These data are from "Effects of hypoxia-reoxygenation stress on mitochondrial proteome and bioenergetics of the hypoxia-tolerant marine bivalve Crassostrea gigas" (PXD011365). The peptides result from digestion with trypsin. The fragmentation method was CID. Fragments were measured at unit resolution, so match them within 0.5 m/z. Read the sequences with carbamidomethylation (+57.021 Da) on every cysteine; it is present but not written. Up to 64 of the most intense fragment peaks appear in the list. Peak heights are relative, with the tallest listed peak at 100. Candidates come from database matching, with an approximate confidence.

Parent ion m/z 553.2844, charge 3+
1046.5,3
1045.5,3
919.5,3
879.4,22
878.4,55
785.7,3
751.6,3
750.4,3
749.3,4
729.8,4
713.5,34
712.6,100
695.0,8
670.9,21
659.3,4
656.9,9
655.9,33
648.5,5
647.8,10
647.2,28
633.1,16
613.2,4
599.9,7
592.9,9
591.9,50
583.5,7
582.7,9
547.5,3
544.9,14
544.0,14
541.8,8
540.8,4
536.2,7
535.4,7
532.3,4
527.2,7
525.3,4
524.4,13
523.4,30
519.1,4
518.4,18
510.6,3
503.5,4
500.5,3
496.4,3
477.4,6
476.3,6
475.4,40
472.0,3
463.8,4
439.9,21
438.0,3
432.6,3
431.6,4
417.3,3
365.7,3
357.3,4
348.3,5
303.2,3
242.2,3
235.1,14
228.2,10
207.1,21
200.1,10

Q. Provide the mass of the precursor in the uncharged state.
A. Using (m/z − 1.00728) × 3, the mass is 1656.831 Da.

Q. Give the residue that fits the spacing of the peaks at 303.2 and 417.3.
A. The gap equals 114.1 and corresponds to asparagine (N), which has a residue mass of 114.0.

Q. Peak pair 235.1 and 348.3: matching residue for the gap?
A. The observed gap, 113.2, agrees with the residue mass of leucine or isoleucine (L/I), 113.1.

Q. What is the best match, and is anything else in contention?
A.
#1 SFLQHPSMAEINKR (confidence 90%)

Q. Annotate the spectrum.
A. a2 (207.1); b2 (235.1); y2 (303.2); b3 (348.3); y3 (417.3); b9++ (500.5); y9++ (523.4); y10++ (591.9); b5 (613.2); y11++ (655.9); y5 (659.3); y12++ (712.6); y9 (1045.5)

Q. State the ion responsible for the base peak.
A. m/z: 712.6 | Ion: y12++ | Description: the last 12 residues (LQHPSMAEINKR), charge 2+

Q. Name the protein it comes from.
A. Ndr family protein (A0A8W8J417), residues 44 to 57 (shared; other genes: 1).

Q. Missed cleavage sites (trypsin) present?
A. The number of missed sites is 1: after K13.